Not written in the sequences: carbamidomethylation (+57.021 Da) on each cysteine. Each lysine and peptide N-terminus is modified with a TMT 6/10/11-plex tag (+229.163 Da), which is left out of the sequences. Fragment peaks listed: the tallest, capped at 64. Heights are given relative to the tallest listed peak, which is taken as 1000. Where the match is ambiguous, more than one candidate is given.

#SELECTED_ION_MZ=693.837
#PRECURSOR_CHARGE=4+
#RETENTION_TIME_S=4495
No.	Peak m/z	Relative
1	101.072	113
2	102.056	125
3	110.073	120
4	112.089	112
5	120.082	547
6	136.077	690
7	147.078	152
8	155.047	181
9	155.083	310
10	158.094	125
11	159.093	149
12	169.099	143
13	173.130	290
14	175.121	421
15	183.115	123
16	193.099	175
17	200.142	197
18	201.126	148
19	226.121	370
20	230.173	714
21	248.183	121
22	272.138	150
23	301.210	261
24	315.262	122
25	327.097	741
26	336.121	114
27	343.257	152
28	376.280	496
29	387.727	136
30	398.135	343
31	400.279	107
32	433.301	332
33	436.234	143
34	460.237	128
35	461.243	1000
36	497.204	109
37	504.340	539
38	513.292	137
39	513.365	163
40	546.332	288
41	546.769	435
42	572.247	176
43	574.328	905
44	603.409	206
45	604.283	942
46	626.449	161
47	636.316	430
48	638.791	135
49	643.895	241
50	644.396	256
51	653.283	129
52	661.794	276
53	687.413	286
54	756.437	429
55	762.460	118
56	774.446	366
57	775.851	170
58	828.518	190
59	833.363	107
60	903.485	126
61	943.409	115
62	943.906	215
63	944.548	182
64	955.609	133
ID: ACLISLGYDVEN[+0.9840]DRQGDAEFNR
Estimated probability: 99%
Calculated monoisotopic mass: 2771.3024 Da | Measured neutral mass: 2771.319 Da | Order taken from the database: V10-E11, R14-D17, A18-E19, F20-N21
Fragment matches:
101.072,imm(Q)
102.056,imm(E)
112.089,imm(R-NH3)
120.082,imm(F)
136.077,imm(Y)
158.094,y1-NH3
173.130,internal IS-CO
175.121,y1
183.115,internal IS-H2O
201.126,internal IS
230.173,whole tag
272.138,y2-NH3
301.210,b1
336.121,internal GYD
436.234,y3
461.243,b2
546.332,a3
546.769,y9^2
574.328,b3
604.283,y10^2
636.316,y5
653.283,y11-NH3^2
661.794,y11^2
687.413,b4
756.437,b5-H2O
774.446,b5
775.851,y13^2
833.363,y14^2
943.409,y16^2
943.906,y16^2 isotope
944.548,b7

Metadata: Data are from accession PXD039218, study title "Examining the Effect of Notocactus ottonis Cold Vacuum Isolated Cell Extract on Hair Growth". Experimental condition: organism: Mus musculus; material: skin; treatment: vehicle (propylene glycol, ethanol, water); time: 1 week; fraction: 4. Digestion protease: trypsin. Peptides were fragmented with HCD and the spectra were recorded on Q Exactive.